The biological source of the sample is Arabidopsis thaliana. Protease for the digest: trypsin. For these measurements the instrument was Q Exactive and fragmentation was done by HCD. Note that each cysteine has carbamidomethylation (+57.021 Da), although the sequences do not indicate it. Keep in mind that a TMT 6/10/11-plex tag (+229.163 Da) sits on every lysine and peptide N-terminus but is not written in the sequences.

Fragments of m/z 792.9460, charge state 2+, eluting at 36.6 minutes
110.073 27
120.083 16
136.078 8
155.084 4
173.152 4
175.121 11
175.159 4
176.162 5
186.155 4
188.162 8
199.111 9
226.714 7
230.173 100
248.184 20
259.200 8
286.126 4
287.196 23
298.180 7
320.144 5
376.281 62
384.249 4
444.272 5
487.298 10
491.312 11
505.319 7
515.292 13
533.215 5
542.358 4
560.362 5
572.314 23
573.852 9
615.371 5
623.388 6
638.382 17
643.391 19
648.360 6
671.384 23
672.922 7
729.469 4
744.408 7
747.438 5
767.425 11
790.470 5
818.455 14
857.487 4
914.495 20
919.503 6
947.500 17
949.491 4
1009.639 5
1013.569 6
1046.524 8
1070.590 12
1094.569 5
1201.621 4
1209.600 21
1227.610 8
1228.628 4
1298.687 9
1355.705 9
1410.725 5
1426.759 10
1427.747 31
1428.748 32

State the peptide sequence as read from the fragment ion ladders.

Given a precursor m/z of 792.9460 and a charge of 2+, the neutral mass equals 1583.877 Da.

y series from the C-terminal end, starting value H2O + H+ (19.018):
y1 376.281: +357.263 = K(+229.16)
y2 491.312: +115.031 = D
y3 638.382: +147.070 = F
y4 767.425: +129.043 = E
y5 914.495: +147.070 = F
y6 1013.569: +99.074 = V
y7 1070.590: +57.021 = G
y8 1201.621: +131.031 = M
y9 1298.687: +97.066 = P
MH+ minus the last y ion: 286.20 = G with the terminal +229.16

Beginning at a proton (1.007), read the b ions from the N-terminus:
b1 287.196: +286.189 = G with the terminal +229.16
b2 384.249: +97.053 = P
b3 515.292: +131.043 = M
b4 572.314: +57.022 = G
b5 671.384: +99.070 = V
b6 818.455: +147.071 = F
b7 947.500: +129.045 = E
b8 1094.569: +147.069 = F
b9 1209.600: +115.031 = D
How far from the last b ion to MH+ minus water? 357.27 = K(+229.16)

The peptide that matches is GPMGVFEFDK, with a calculated mass of 1583.842 Da.

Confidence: 99%
Assigned peaks: 120.083 -> immonium F | 230.173 -> tag ion | 259.200 -> a1 | 286.126 -> int PMG | 287.196 -> b1 | 376.281 -> y1 | 384.249 -> b2 | 487.298 -> a3 | 491.312 -> y2 | 515.292 -> b3 | 572.314 -> b4 | 638.382 -> y3 | 643.391 -> a5 | 671.384 -> b5 | 767.425 -> y4 | 790.470 -> a6 | 818.455 -> b6 | 914.495 -> y5 | 919.503 -> a7 | 947.500 -> b7 | 1013.569 -> y6 | 1070.590 -> y7 | 1094.569 -> b8 | 1201.621 -> y8 | 1209.600 -> b9 | 1298.687 -> y9